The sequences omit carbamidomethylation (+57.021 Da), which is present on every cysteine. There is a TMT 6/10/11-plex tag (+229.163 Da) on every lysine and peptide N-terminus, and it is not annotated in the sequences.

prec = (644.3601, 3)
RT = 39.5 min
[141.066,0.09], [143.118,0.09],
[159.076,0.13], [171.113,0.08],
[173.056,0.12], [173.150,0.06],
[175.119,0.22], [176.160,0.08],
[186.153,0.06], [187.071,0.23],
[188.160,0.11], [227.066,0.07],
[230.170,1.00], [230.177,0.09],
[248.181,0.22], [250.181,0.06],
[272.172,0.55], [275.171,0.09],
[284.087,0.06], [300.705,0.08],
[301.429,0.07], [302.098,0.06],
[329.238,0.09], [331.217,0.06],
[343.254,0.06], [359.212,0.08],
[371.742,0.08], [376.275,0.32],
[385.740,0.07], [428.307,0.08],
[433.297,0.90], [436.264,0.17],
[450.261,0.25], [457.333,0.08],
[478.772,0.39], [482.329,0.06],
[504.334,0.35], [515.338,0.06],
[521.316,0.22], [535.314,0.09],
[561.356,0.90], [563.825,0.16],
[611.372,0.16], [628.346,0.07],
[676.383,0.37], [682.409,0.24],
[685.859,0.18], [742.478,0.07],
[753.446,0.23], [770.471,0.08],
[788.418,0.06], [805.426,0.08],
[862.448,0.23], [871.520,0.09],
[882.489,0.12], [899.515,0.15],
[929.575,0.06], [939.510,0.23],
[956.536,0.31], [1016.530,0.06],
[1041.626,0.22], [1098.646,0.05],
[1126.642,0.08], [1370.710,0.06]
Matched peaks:
376.275 y1 +K
433.297 y2 +G
504.334 y3 +A
561.356 y4 +G
676.383 y5 +D
805.426 y6 +E
862.448 y7 +G
343.254 b1 +L
250.181 b2^2+ +R
770.471 b5 +EAA
385.740 b5^2+
899.515 b6 +E
450.261 b6^2+
956.536 b7 +G
478.772 b7^2+
535.314 b8^2+ +L
1126.642 b9 +G
563.825 b9^2+
628.346 b10^2+ +E
1370.710 b11 +D
685.859 b11^2+
482.329 b2-NH3
611.372 b3-NH3
682.409 b4-NH3
753.446 b5-NH3
882.489 b6-NH3
939.510 b7-NH3
742.478 a5
871.520 a6
1098.646 a9
143.118 GL-CO internal
159.076 EG-CO internal
171.113 GL internal
173.056 DG internal
187.071 EG internal
284.087 GED-H2O internal
302.098 GED internal
230.170 tag ion
Interpretation: LREAAEGLGEDGAGK
Estimated confidence: 0.99
Modified residues: only the fixed ones
Chemical formula: C76[13C]8H141N21[15N]2O28
Theoretical neutral mass: 1930.0525 Da
Precursor mass error: +3.1 ppm
Explained intensity: 73%
Bond coverage: 12 of 14
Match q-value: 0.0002
Source protein: Capping protein inhibiting regulator of actin like (Cracdl, E9Q3M9)
Taxon: Mus musculus

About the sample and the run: Biological source: Mus musculus. Sample conditions: run type: fraction series; material: hippocampus; time: 12 months of age; extract: RIPA-insoluble fraction (8 M urea, 2% SDS); tmt mix: wild type and N40K transgenic; fraction: 35. Digestion protease: trypsin. MS/MS on Q Exactive HF, fragmentation by HCD.